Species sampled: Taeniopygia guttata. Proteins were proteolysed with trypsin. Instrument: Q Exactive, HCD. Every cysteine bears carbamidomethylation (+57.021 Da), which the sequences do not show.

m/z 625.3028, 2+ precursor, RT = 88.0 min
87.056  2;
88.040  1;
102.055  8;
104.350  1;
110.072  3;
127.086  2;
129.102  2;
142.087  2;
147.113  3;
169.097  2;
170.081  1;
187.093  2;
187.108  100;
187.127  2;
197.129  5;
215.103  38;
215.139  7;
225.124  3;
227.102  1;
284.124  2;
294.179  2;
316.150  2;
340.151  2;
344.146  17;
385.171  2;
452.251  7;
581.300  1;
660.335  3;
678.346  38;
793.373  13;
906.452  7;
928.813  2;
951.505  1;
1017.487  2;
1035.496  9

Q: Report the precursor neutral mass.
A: With 1.00728 as the proton mass, (m/z − 1.00728) × 2 = 1248.591 Da.

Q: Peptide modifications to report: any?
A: None.

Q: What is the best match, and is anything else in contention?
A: DVEIDPEGTFK
Conf.: secure, 99%
Close rivals: none

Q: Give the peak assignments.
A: 88.040 = a1 | 102.055 = immonium E | 129.102 = y1-H2O | 147.113 = y1 | 187.108 = a2 | 215.103 = b2 | 227.102 = internal-PE | 284.124 = internal-PEG | 294.179 = y2 | 316.150 = a3 | 344.146 = b3 | 385.171 = internal-PEGT | 452.251 = y4 | 660.335 = y6-H2O | 678.346 = y6 | 793.373 = y7 | 906.452 = y8 | 1017.487 = y9-H2O | 1035.496 = y9

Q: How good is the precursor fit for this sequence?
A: A theoretical m/z of 625.3010 puts the error at +2.9 ppm.

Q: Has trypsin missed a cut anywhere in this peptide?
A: None were missed.

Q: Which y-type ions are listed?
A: y1, y2, y4, y6, y7, y8 and y9.